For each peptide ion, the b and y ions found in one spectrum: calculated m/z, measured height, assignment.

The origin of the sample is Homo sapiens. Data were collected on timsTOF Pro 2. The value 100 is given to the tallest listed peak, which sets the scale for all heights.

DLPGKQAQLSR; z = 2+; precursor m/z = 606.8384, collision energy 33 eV
262.15	35	y2
326.17	25	b3
375.24	26	y3
503.29	27	y4
574.33	55	y5
639.35	12	b6
702.39	100	y6
830.48	15	y7
887.51	29	y8
984.56	33	y9

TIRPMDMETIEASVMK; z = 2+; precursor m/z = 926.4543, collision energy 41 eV
278.15	77	y2
371.24	67	b3
377.22	67	y3
535.29	71	y5
599.33	20	b5
664.33	16	y6
714.36	46	b6
845.40	36	b7
878.47	100	y8
974.44	48	b8
1138.55	34	y10
1188.58	33	b10
1317.62	46	b11
1388.65	64	b12
1475.69	18	b13
1637.77	44	y14

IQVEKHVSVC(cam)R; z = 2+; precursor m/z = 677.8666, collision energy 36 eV
242.15	36	b2
341.22	74	b3
434.22	16	y3
470.26	72	b4
521.25	84	y4
598.36	14	b5
620.32	65	y5
757.38	96	y6
834.48	61	b7
885.47	32	y7
1014.51	75	y8
1113.58	100	y9

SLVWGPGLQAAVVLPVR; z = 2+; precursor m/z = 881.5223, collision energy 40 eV
201.12	35	b2
300.19	40	b3
371.24	100	y3
484.32	43	y4
486.27	20	b4
543.29	61	b5
583.39	69	y5
640.35	13	b6
682.46	32	y6
697.37	17	b7
753.50	18	y7
810.45	18	b8
824.54	34	y8
938.51	16	b9
952.59	23	y9
1009.55	10	b10
1065.68	22	y10
1122.70	15	y11
1179.65	17	b12
1219.75	29	y12
1276.77	38	y13
1278.72	18	b13
1391.80	13	b14
1462.85	8	y14

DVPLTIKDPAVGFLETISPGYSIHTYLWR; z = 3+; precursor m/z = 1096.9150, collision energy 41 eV
312.16	52	b3
361.20	31	y2
474.28	13	y3
494.77	73	y7^2
526.29	30	b5
639.37	25	b6
677.37	55	b13^2
696.86	52	y11^2
740.37	27	y12^2
798.44	13	b15^2
847.44	36	y14^2
848.96	25	b16^2
875.45	49	y6
882.49	14	b8
949.02	25	b18^2
1050.58	13	b10
1070.55	100	y18^2
1107.59	87	b21^2
1204.13	80	y21^2
1207.65	29	b23^2
1261.64	37	y22^2
1276.18	15	b24^2
1325.69	25	y23^2
1326.70	14	b25^2
1392.71	25	y11
1464.77	48	b27^2
1479.74	15	y12
1595.87	12	b15

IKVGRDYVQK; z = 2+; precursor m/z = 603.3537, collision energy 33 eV
374.24	39	y3
669.40	16	b6
865.45	44	y7
931.54	47	b8
964.52	90	y8
1059.59	100	b9

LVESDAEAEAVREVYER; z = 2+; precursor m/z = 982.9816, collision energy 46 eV
213.16	46	b2
342.20	84	b3
467.22	100	y3
695.34	96	y5
1021.54	20	y8

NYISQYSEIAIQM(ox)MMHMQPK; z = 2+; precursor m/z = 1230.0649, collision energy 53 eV
372.22	100	y3
391.20	30	b3
503.26	11	y4
640.32	59	y5
771.36	50	y6
902.40	41	y7
985.43	25	b8
1098.51	11	b9
1290.58	12	y10
1361.62	23	y11
1410.69	27	b12

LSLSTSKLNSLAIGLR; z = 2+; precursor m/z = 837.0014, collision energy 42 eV
345.22	34	y3
401.24	42	b4
458.31	15	y4
529.35	73	y5
642.43	65	y6
717.41	37	b7
729.46	14	y7
843.50	100	y8
944.54	80	b9
956.59	46	y9
1084.68	31	y10
1171.72	83	y11
1215.69	34	b12
1272.76	15	y12

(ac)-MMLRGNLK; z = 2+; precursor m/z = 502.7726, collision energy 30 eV
260.20	65	y2
418.18	9	b3
574.28	23	b4
587.36	9	y5
631.31	37	b5
700.45	34	y6
745.35	22	b6
831.49	100	y7

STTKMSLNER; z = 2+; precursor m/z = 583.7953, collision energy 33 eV
175.12	31	y1
304.16	13	y2
418.20	10	y3
418.23	22	b4
531.29	41	y4
549.27	29	b5
618.32	100	y5
749.36	34	y6
749.39	25	b7
877.46	34	y7
978.50	11	y8
1079.55	21	y9